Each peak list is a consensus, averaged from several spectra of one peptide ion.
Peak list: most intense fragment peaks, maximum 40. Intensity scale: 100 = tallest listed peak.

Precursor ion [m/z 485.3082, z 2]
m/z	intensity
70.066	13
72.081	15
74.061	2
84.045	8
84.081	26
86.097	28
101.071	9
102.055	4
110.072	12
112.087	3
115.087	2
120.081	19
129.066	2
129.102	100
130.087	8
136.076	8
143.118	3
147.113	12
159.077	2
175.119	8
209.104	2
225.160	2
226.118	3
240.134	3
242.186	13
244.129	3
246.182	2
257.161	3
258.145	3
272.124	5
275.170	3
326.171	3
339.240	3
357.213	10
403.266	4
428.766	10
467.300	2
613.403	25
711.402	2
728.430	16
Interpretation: LKDPLKQK
Chance of being right: 0.99
Other candidates: none close
Modifications: none
Elemental formula: C44H80N12O12
Calculated mass: 968.6019 Da
Share of listed intensity explained: 75%
Backbone bonds with an ion: 6 of 7
From protein: Peptide chain release factor RF3 (prfC, P0A7I4)
Protein positions: 403-410
Taxon: Escherichia coli
Stretches of unproven order: P4-L5
Annotated peaks:
* 129.10 = y1-H2O
* 86.10 = Imm-L/I
* 84.08 = Imm-K-NH3
* 613.40 = y5
* 728.43 = y6
* 70.07 = Imm-P
* 242.19 = b2
* 147.11 = y1
* 428.77 = y7^2+
* 357.21 = b3
* 101.07 = Imm-Q
* 84.05 = Imm-Q-NH3
* 130.09 = y1-NH3
* 403.27 = y3
* 275.17 = y2
* 326.17 = DPL internal
* 339.24 = PLK internal
* 257.16 = y2-H2O
* 258.15 = y2-NH3
* 467.30 = PLKQ internal
* 225.16 = b2-NH3
* 711.40 = y6-NH3

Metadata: This one is from Escherichia coli. The peptide ions were fragmented by HCD.